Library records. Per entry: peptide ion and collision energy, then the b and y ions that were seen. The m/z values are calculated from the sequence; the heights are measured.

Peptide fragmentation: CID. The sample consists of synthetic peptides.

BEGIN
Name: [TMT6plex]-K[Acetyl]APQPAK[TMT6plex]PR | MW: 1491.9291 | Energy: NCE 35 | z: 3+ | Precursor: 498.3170
(175.119 150) y1
(200.642 30) b1^2+
(236.160 30) b2^2+
(272.172 140) y2
(284.686 20) b3^2+
(315.218 40) y3^2+
(348.716 60) b4^2+
(350.737 30) y4^2+
(397.242 50) b5^2+
(399.263 330) y5^2+
(400.276 420) b1
(432.761 130) b6^2+
(463.293 170) y6^2+
(471.313 999) b2
(511.819 260) y7^2+
(547.338 509) y8^2+
(568.366 80) b3
(611.390 969) b7^2+
(629.430 80) y3
(659.916 230) b8^2+
(696.424 260) b4
(700.467 60) y4
(793.477 20) b5
(797.519 430) y5
(864.514 70) b6
(925.578 20) y6
(1022.631 130) y7
(1093.668 40) y8
END

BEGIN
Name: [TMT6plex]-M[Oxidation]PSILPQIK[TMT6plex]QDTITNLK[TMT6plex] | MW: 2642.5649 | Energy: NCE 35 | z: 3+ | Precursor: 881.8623
(376.276 140) y1
(377.206 160) b1
(474.258 10) b2
(489.360 50) y2
(561.290 10) b3
(603.403 50) y3
(674.374 60) b4
(704.450 150) y4
(741.960 90) b9^2+
(759.966 100) y9^2+
(787.459 120) b5
(805.989 60) b10^2+
(816.508 130) y10^2+
(817.534 100) y5
(863.502 559) b11^2+
(914.026 40) b12^2+
(918.582 400) y6
(929.064 310) y12^2+
(970.568 50) b13^2+
(985.606 170) y13^2+
(1012.570 40) b7
(1021.092 40) b14^2+
(1033.609 100) y7
(1042.148 60) y14^2+
(1078.114 40) b15^2+
(1085.664 50) y15^2+
(1125.654 100) b8
(1134.656 999) b16^2+
(1161.668 100) y8
(1518.926 30) y9
(1857.121 30) y12
END

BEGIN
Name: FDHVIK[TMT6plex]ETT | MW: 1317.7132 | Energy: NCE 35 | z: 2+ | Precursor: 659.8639
(221.113 10) y2
(350.156 40) y3
(354.210 60) y4^2+
(400.162 360) b3
(460.287 50) y6^2+
(485.290 589) b6^2+
(499.230 450) b4
(528.816 669) y7^2+
(549.811 939) b7^2+
(586.330 240) y8^2+
(600.335 999) b8^2+
(612.314 380) b5
(707.414 529) y4
(820.498 959) y5
(919.566 240) y6
(969.572 40) b6
(1056.625 10) y7
END

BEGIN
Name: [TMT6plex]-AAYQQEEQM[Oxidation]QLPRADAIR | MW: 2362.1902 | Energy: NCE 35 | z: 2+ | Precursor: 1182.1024
(359.240 608) y3
(474.267 43) y4
(535.308 43) b3
(545.304 130) y5
(663.366 130) b4
(722.372 43) y12^2+
(791.425 174) b5
(798.458 217) y7
(909.954 87) b13^2+
(911.542 130) y8
(920.468 869) b6
(996.484 217) y16^2+
(1002.986 217) b15^2+
(1038.505 43) b16^2+
(1039.601 261) y9
(1049.510 999) b7
(1095.047 478) b17^2+
(1314.695 391) y11
(1324.604 130) b9
(1443.737 261) y12
(1452.663 174) b10
(1565.747 261) b11
(1700.839 87) y14
(1818.901 43) b13
(1828.897 43) y15
END

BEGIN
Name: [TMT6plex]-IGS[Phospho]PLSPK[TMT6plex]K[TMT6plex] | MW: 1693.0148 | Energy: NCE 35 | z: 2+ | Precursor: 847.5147
(343.254 60) b1
(376.276 90) y1
(400.276 70) b2
(459.313 30) y4^2+
(564.381 60) y6^2+
(567.274 30) b3
(659.880 140) b8^2+
(676.391 20) y8^2+
(733.534 50) y2
(777.411 100) b5
(830.586 450) y3
(917.618 180) y4
(1030.703 10) y5
(1127.755 999) y6
(1318.754 30) b8
(1351.775 10) y8
END

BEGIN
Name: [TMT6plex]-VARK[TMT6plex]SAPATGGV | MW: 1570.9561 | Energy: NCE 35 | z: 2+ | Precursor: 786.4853
(329.239 110) b1
(333.177 60) y4
(404.214 50) y5
(501.267 440) y6
(536.356 420) b6^2+
(556.377 100) b3
(572.304 90) y7
(584.882 130) b7^2+
(586.851 70) y10^2+
(620.401 549) b8^2+
(622.370 200) y11^2+
(659.336 30) y8
(670.924 569) b9^2+
(699.435 999) b10^2+
(727.946 879) b11^2+
(913.635 70) b4
(1000.667 100) b5
(1016.594 170) y9
(1071.704 619) b6
(1168.757 10) b7
(1239.794 70) b8
(1243.732 190) y11
(1397.863 220) b10
END

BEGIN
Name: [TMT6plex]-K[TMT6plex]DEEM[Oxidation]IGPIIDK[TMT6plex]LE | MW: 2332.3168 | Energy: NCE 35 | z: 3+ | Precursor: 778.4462
(351.731 454) b2^2+
(416.252 182) b3^2+
(480.774 545) b4^2+
(528.829 182) y7^2+
(554.291 726) b5^2+
(557.339 91) y8^2+
(610.833 545) b6^2+
(618.402 726) y3
(639.344 999) b7^2+
(687.871 91) b8^2+
(702.455 91) b2
(733.429 545) y4
(744.413 545) b9^2+
(846.513 545) y5
(858.468 545) b11^2+
(959.597 91) y6
(960.540 182) b4
(1056.650 909) y7
(1107.576 91) b5
(1113.672 726) y8
(1220.660 91) b6
(1226.756 91) y9
(1277.681 91) b7
END

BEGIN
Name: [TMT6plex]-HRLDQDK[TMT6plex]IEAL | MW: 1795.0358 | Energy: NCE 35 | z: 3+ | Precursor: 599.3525
(203.139 11) y2
(262.169 87) b2^2+
(318.711 43) b3^2+
(367.229 98) b1
(376.224 999) b4^2+
(440.254 109) b5^2+
(497.767 717) b6^2+
(523.330 185) b2
(580.822 33) y8^2+
(637.364 11) y9^2+
(676.396 65) b7^2+
(715.414 76) y10^2+
(732.938 54) b8^2+
(751.441 76) b4
(797.459 76) b9^2+
(802.524 250) y5
(832.978 11) b10^2+
(917.551 33) y6
(994.527 22) b6
(1045.609 250) y7
END

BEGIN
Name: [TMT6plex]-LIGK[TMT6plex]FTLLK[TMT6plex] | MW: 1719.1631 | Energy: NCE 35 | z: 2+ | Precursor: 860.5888
(343.254 250) b1
(376.276 999) y1
(435.812 28) b4^2+
(456.338 361) b2
(489.360 389) y2
(509.347 55) b5^2+
(513.360 166) b3
(559.871 194) b6^2+
(602.444 222) y3
(604.413 166) y6^2+
(616.413 278) b7^2+
(632.923 638) y7^2+
(672.955 389) b8^2+
(689.465 389) y8^2+
(703.492 444) y4
(850.560 250) y5
(870.618 222) b4
(1017.686 222) b5
(1118.734 250) b6
(1207.818 83) y6
(1231.818 305) b7
(1264.839 527) y7
(1344.902 444) b8
(1377.923 305) y8
END

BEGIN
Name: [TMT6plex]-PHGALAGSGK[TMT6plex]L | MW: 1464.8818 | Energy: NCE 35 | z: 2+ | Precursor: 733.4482
(327.223 10) b1
(345.721 30) y5^2+
(417.245 30) b7^2+
(437.782 10) y7^2+
(464.282 160) b2
(473.300 60) y8^2+
(489.360 50) y2
(501.811 80) y9^2+
(521.303 210) b3
(546.381 150) y3
(570.340 20) y10^2+
(592.340 340) b4
(633.413 210) y4
(667.901 999) b10^2+
(690.435 669) y5
(705.424 519) b5
(761.472 579) y6
(776.462 350) b6
(833.483 130) b7
(874.556 260) y7
(920.515 150) b8
(945.593 200) y8
(977.537 80) b9
(1002.615 500) y9
(1139.673 140) y10
END

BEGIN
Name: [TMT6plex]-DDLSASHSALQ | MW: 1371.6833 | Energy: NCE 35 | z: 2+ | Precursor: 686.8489
(260.160 20) y2
(345.197 120) b1
(418.230 10) y4
(460.224 180) b2
(478.238 100) b7^2+
(521.754 250) b8^2+
(555.289 30) y5
(557.272 649) b9^2+
(573.308 60) b3
(613.814 999) b10^2+
(642.321 30) y6
(660.340 40) b4
(713.358 20) y7
(731.377 40) b5
(800.390 40) y8
(818.409 80) b6
(913.474 30) y9
(955.468 60) b7
(1028.501 20) y10
(1042.500 20) b8
(1113.537 20) b9
(1226.621 10) b10
END

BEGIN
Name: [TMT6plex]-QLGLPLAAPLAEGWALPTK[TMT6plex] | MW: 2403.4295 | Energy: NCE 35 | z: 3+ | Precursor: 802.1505
(376.276 66) y1
(471.313 22) b2
(477.323 11) y2
(528.334 11) b3
(574.376 999) y3
(601.343 11) y9^2+
(641.418 132) b4
(657.885 11) y10^2+
(687.460 285) y4
(706.411 55) y11^2+
(738.471 33) b5
(741.930 22) y12^2+
(758.497 154) y5
(777.448 33) y13^2+
(851.555 55) b6
(882.516 11) y15^2+
(922.592 99) b7
(944.577 33) y6
(993.629 285) b8
(1001.598 33) y7
(1203.766 22) b10
(1274.803 33) b11
(1403.846 11) b12
(1460.867 22) b13
END